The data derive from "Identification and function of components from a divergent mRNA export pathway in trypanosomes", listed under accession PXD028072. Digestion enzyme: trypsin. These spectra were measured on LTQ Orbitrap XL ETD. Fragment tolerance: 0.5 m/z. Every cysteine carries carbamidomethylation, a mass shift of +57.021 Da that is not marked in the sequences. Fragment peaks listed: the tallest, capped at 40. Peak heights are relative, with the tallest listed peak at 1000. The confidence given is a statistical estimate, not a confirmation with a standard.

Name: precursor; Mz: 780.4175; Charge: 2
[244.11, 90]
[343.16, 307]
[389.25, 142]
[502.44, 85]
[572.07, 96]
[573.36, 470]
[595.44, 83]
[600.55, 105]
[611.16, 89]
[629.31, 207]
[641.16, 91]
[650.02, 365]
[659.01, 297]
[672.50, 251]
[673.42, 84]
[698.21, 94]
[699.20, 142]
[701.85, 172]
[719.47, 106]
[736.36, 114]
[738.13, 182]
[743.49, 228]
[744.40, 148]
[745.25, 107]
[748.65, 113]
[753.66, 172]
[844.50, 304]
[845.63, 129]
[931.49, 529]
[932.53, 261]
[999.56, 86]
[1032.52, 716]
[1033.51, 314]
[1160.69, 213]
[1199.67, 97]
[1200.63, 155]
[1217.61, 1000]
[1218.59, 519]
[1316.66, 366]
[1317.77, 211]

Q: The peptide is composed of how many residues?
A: Residue count: 15.

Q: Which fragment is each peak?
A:
ion	m/z
y3	389.25
y4	502.44
y5	573.36
y6	672.50
y7	743.49
y8	844.50
y9	931.49
y10	1032.52
y11	1160.69
y12	1217.61
y13	1316.66
y13++	659.01
b2	244.11
b3	343.16
b6	629.31
y11-H2O++	572.07
y12-H2O	1199.67
y12-NH3	1200.63
y12-H2O++	600.55
y13-H2O++	650.02
b6-H2O	611.16
b7-NH3	699.20
y6 M+1	673.42
y8 M+1	845.63
y9 M+1	932.53
y10 M+1	1033.51
y12 M+1	1218.59
y13 M+1	1317.77

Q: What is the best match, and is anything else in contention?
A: NEVGQTSTAVALLEK (firm, 99%)

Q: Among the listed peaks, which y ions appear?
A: y3, y4, y5, y6, y7, y8, y9, y10, y11, y12 and y13.